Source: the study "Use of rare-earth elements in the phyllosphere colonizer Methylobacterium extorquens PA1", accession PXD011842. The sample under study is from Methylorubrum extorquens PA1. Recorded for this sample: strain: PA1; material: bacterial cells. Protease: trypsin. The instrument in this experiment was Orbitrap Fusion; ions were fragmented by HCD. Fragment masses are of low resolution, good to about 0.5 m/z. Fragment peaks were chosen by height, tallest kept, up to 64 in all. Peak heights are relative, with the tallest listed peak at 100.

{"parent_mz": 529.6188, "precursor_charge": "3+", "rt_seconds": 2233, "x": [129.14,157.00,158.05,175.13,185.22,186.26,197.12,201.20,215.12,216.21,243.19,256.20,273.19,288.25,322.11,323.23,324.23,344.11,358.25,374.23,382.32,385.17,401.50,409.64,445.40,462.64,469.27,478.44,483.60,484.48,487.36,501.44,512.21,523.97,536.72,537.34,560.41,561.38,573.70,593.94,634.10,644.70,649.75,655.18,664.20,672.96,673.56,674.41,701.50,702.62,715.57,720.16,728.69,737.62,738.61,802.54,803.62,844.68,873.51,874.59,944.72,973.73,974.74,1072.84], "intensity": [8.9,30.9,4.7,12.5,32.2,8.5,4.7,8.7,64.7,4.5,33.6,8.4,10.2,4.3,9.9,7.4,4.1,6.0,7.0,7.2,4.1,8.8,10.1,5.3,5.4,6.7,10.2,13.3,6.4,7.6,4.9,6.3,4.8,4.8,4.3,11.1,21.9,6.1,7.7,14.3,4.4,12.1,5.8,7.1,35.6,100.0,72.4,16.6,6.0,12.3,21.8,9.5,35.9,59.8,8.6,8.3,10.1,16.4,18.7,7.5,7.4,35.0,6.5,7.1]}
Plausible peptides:
1) LEGTNVEEGKEIIR - firm
Elemental formula: C67H115N19O25 | Theoretical neutral mass: 1585.8312 Da | Error: +2.2 ppm | Intensity explained: 43% | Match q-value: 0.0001 | Source protein: Succinate--CoA ligase [ADP-forming] subunit beta (sucC, A0A1S1P7B2) | Protein positions: 359-372 | Species: Methylorubrum extorquens | Measured neutral mass: 1585.835 Da
Matched peaks: y3 2+ or b4 2+ 201.20, b2 243.19, y2 288.25, y3 401.50, y8-H2O 2+ 478.44, b11 2+ or y10 2+ 593.94, y11 2+ 644.70, y12-H2O 2+ 664.20, y12 2+ 672.96, y6 715.57, y13-H2O 2+ 728.69, y13 2+ 737.62, y7 844.68, y8 973.73, y8 13C 974.74, y9 1072.84